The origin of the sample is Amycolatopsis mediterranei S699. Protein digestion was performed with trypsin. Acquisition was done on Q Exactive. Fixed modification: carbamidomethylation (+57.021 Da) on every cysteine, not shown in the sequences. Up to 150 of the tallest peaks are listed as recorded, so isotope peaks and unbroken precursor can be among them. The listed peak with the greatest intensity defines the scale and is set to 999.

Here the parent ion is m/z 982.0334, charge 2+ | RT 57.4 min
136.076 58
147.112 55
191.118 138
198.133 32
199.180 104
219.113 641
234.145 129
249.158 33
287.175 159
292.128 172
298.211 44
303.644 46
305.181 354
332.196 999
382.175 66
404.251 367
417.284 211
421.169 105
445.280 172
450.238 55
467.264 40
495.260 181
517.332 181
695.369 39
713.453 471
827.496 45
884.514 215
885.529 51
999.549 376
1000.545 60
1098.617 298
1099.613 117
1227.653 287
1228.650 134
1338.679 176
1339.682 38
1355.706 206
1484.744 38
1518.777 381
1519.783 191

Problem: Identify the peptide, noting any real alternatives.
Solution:
- FALIYQEVDGNPVIVASK | 0.99

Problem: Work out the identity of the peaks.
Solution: 332.20: b3 | 219.11: b2 | 713.45: y7 | 1518.78: y14 | 999.55: y10 | 404.25: y4 | 305.18: y3 | 1098.62: y11 | 1227.65: y12 | 884.51: y9 | 417.28: a4 | 1355.71: y13 | 1519.78: y14 13C | 517.33: y5 | 1338.68: y13-NH3 | 292.13: internal-YQ | 445.28: b4 | 287.18: y3-H2O | 191.12: a2 | 1228.65: y12 13C | 234.15: y2 | 1099.61: y11 13C | 421.17: internal-YQE | 1000.55: y10 13C | 136.08: imm Y | 147.11: y1 | 827.50: y8 | 298.21: internal-ALI | 1339.68: y13-NH3 13C